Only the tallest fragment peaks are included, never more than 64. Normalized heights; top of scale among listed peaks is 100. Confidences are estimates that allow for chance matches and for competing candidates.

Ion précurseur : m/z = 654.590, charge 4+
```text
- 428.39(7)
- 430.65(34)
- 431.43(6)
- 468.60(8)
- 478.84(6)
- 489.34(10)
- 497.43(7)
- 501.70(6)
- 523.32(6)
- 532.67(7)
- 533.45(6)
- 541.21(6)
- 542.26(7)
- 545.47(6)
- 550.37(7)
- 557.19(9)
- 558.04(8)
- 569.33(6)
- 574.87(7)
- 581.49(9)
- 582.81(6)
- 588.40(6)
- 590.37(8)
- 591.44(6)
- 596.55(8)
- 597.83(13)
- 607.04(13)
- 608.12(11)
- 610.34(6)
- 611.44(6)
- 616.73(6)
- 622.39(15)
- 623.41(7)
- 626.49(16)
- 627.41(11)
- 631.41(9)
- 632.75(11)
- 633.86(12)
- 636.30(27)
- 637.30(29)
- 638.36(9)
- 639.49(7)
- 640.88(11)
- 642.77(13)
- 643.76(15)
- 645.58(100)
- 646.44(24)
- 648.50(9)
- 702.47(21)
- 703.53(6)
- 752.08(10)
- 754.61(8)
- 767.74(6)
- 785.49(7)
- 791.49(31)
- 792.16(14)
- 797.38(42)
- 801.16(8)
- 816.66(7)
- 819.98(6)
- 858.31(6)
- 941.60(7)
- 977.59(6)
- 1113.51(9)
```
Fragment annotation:
430.65  y11(3+)
569.33  b5-H2O
607.04  b10(2+)
631.41  y16(3+)
637.30  y5
638.36  y5 13C
645.58  y11(2+)
702.47  y12(2+)
752.08  y13(2+)
754.61  y19(3+)
797.38  y20(3+)
816.66  y14(2+)
1113.51  b9
Proposed peptide: LIQMTHFLEVNPQADQLPHVER
Conf.: 99%
Modified residues: none
Molecular formula: C116H183N33O34S
Calculated mass: 2614.3326 Da
Intensity explained: 38%
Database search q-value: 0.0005
Residues whose order the peaks leave open: M4-H6, F7-L8, P12-L17, P18-R22

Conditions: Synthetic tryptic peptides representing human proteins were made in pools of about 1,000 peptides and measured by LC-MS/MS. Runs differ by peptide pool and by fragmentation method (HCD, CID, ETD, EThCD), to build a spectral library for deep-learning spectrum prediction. Sample conditions: run type: standard; material: synthetic tryptic peptide pool. For these measurements the instrument was Orbitrap Fusion ETD and fragmentation was done by CID. Fragments were measured at unit resolution, so match them within 0.5 m/z. Sample: chemically synthesised peptides.